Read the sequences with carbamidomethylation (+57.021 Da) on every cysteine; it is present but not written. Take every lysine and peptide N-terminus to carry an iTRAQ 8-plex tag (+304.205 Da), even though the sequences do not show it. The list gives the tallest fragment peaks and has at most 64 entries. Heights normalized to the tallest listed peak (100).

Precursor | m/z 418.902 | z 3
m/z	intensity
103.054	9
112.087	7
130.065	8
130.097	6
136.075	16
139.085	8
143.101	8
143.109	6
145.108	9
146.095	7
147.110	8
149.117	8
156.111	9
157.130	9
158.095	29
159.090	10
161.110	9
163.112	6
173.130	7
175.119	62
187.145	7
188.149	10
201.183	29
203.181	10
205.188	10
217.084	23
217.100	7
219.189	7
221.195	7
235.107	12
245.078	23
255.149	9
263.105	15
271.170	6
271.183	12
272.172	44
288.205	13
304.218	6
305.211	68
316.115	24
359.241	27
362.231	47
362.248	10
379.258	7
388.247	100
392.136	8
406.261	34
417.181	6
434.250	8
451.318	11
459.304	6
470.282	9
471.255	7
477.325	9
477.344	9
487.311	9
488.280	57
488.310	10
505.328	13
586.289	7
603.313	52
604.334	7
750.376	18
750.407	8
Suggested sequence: TVFDEAIR (99%)
Modifications: only the fixed ones; Chemical formula: C49[13C]7H91N14[15N]O17; Share of listed intensity explained: 41%; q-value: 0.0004; Order not shown by the fragments: none
Identified fragments:
103.054	9	unassigned
112.087	7	Imm-R-NH3
130.065	8	unassigned
130.097	6	unassigned
136.075	16	unassigned
139.085	8	unassigned
143.101	8	unassigned
143.109	6	unassigned
145.108	9	unassigned
146.095	7	unassigned
147.110	8	unassigned
149.117	8	unassigned
156.111	9	unassigned
157.130	9	unassigned
158.095	29	y1-NH3
159.090	10	unassigned
161.110	9	unassigned
163.112	6	unassigned
173.130	7	unassigned
175.119	62	y1
187.145	7	unassigned
188.149	10	unassigned
201.183	29	unassigned
203.181	10	unassigned
205.188	10	unassigned
217.084	23	unassigned
217.100	7	unassigned
219.189	7	unassigned
221.195	7	unassigned
235.107	12	unassigned
245.078	23	unassigned
255.149	9	unassigned
263.105	15	unassigned
271.170	6	unassigned
271.183	12	unassigned
272.172	44	unassigned
288.205	13	y2
304.218	6	unassigned
305.211	68	cleaved tag
316.115	24	int(DEA)
359.241	27	y3
362.231	47	unassigned
362.248	10	unassigned
379.258	7	unassigned
388.247	100	unassigned
392.136	8	unassigned
406.261	34	b1
417.181	6	unassigned
434.250	8	unassigned
451.318	11	unassigned
459.304	6	unassigned
470.282	9	unassigned
471.255	7	y4-NH3
477.325	9	a2
477.344	9	unassigned
487.311	9	b2-H2O
488.280	57	y4
488.310	10	unassigned
505.328	13	b2
586.289	7	y5-NH3
603.313	52	y5
604.334	7	unassigned
750.376	18	y6
750.407	8	unassigned

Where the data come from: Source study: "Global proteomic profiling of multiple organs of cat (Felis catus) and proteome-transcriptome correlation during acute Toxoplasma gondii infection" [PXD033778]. Organism: Felis catus. Experimental condition: time: 7 days post-infection. The proteins underwent trypsin digestion. Data were collected on TripleTOF 5600.